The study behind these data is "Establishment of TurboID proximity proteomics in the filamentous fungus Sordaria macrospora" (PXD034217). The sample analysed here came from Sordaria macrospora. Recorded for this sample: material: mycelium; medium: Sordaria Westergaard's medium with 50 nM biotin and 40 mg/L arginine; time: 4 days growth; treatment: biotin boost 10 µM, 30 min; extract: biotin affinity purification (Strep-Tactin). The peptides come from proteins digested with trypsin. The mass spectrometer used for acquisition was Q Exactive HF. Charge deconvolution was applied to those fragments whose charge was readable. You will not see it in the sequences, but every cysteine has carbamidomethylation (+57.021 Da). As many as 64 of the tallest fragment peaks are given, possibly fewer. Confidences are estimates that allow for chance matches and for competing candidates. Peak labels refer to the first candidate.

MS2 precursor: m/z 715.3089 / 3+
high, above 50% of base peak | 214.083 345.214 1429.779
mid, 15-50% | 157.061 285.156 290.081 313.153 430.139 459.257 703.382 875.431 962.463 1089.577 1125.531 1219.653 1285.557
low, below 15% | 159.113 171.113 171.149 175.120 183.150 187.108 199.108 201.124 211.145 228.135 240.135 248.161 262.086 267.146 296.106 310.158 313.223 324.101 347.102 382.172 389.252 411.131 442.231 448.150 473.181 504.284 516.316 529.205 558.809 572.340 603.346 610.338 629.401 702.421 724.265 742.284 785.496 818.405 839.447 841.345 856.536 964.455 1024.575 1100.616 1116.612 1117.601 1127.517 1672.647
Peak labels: y2 +TK (248.161); y3 +P (345.214); y4 +N (459.257); y5 +L (572.340); y6 +M (703.382); y7 +D (818.405); y8 +G (875.431); y9 +S (962.463); y10 +Y (1125.531); y11 +C (1285.557); b2 +[Formyl]-AG (157.061); b3 +G (214.083); b4 +V (313.153); b5 +C (473.181); y4-17 (442.231); b8-18 (742.284); b9-18 (841.345); a4 (285.156); PT-28 internal (171.113); PT internal (199.108); TV internal (201.124); LN internal (228.135); CE-28 internal (262.086); CE internal (290.081); CY-28 internal (296.106); CY internal (324.101); CEG internal (347.102); CYS internal (411.131); CEGT internal (448.150)
First choice: [Formyl]-AGGVCEGTVCYSGDMLNPTK (confidence 0.90)
Precursor mass error: +1.3 ppm
Explained intensity: 64%
Bond coverage: 14 of 19
Source protein: Pyruvate carboxylase (SMACR_05967, A0A8S8ZUM7)
Protein positions: 669-688
Protein's organism: Sordaria macrospora
Neutral mass: 2142.905 Da